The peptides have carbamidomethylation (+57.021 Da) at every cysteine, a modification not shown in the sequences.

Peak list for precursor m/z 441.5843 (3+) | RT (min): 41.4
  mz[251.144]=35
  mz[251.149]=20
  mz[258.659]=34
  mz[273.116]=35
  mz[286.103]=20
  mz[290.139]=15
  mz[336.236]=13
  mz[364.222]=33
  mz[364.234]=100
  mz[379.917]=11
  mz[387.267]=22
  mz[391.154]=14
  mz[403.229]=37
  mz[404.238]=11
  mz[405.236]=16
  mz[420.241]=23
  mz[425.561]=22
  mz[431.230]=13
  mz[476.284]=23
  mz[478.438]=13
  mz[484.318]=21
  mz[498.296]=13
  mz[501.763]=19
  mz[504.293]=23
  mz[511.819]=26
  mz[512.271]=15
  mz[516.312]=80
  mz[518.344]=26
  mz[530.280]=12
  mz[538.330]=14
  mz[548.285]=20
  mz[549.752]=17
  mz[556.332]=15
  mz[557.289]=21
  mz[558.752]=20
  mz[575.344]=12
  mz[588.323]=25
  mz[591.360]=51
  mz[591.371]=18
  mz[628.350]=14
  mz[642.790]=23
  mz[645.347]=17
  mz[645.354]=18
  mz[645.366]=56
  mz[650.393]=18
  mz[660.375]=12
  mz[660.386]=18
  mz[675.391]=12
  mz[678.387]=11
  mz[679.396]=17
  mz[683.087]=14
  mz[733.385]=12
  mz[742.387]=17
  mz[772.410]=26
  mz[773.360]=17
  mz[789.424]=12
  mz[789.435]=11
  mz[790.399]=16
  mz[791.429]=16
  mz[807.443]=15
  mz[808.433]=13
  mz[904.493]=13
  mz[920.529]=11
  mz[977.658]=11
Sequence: IHLLNSELIDR, 99%
PTMs: none
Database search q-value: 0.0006
Protein: Uncharacterized protein (NEF87_002893, A0ABY6HTD0)
Protein positions: 348-358
Taxon: Candidatus Lokiarchaeum
Observed mass: 1321.731 Da
What each peak is:
m/z 364.234: b3
m/z 516.312: y4
m/z 591.360: b5
m/z 403.229: y3
m/z 273.116: y2-NH3
m/z 258.659: y4(2+)
m/z 251.149: b2
m/z 650.393: a6
m/z 660.386: b6-H2O
m/z 645.354: y5
m/z 790.399: b7-NH3
m/z 807.443: b7
m/z 336.236: a3
m/z 498.296: y4-H2O
m/z 789.424: b7-H2O
m/z 678.387: b6
m/z 920.529: b8

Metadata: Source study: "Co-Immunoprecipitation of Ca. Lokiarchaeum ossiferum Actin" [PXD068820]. Sample from Candidatus Lokiarchaeum ossiferum. Sample conditions: material: formaldehyde-crosslinked cell lysate; treatment: IgG beads (control); extract: immunoprecipitation, on-bead digest. The proteins were cleaved with trypsin. These spectra were measured on timsTOF HT.